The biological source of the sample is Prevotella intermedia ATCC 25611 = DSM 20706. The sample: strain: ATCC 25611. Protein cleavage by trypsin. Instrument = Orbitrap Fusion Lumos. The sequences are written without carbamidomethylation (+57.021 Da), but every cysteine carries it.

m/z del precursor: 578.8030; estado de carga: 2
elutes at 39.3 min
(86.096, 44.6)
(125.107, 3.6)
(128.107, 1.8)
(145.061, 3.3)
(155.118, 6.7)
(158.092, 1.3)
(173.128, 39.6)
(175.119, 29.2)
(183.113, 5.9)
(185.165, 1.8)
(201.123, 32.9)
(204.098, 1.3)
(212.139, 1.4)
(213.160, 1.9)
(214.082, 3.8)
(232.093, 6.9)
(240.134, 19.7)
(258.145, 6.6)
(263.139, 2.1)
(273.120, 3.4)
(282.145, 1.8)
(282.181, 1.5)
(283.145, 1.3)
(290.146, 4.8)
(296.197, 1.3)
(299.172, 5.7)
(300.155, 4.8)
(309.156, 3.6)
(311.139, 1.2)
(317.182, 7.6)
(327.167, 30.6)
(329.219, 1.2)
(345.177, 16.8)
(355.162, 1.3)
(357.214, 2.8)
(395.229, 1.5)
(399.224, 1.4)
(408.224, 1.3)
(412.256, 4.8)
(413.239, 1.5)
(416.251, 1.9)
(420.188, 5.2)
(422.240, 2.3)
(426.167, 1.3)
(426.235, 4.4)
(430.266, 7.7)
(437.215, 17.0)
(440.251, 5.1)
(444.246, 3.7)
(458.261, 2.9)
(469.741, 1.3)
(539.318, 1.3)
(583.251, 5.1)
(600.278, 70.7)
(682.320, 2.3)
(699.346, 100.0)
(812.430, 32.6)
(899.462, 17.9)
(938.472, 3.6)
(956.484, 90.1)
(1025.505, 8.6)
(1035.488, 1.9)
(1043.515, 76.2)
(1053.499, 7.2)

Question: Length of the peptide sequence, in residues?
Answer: It contains 10 residues.

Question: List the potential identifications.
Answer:
1. LSGSIVYFDR, probability 99%

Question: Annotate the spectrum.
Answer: Imm-L/I at 86.096, internal SG at 145.061, y1-NH3 at 158.092, a2 at 173.128, y1 at 175.119, b2-H2O at 183.113, internal IV-CO at 185.165, b2 at 201.123, internal IV at 213.160, internal SGS-H2O at 214.082, internal SGS at 232.093, b3-H2O at 240.134, b3 at 258.145, internal VY at 263.139, y2-NH3 at 273.120, internal YF-CO at 283.145, y2 at 290.146, internal YF at 311.139, a4 at 317.182, b4-H2O at 327.167, b4 at 345.177, internal GSIV at 357.214, y3-NH3 at 420.188, internal YFD at 426.167, a5 at 430.266, y3 at 437.215, b5-H2O at 440.251, b5 at 458.261, y8-H2O^2+ at 469.741, b6-H2O at 539.318, y4-NH3 at 583.251, y4 at 600.278, y5-NH3 at 682.320, y5 at 699.346, y6 at 812.430, y7 at 899.462, y8-H2O at 938.472, y8 at 956.484, y9-H2O at 1025.505, y9 at 1043.515